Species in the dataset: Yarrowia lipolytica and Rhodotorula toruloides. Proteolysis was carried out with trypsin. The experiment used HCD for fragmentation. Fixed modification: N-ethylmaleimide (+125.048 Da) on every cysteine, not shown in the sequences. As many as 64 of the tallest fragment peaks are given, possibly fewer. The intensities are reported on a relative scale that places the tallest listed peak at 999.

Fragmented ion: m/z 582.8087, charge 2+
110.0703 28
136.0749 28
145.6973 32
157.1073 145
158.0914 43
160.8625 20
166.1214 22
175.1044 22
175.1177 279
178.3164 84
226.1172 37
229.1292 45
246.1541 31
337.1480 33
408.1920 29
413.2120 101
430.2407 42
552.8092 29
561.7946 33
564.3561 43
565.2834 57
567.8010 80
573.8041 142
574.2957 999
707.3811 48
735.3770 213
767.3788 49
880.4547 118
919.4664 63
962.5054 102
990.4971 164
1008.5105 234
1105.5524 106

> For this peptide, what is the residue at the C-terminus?
Arginine (R)

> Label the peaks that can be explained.
136.0749: imm Y, 157.1073: y1-H2O, 158.0914: y1-NH3, 175.1177: y1, 229.1292: y2-NH3, 246.1541: y2, 413.2120: y4-NH3, 430.2407: y4, 573.8041: parent-H2O 2+, 574.2957: parent-NH3 2+, 707.3811: a6, 735.3770: b6, 767.3788: y7, 880.4547: y8, 919.4664: b8, 962.5054: a9, 990.4971: b9, 1008.5105: y9

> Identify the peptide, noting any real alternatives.
RQLSSYPSAR, probability 0.99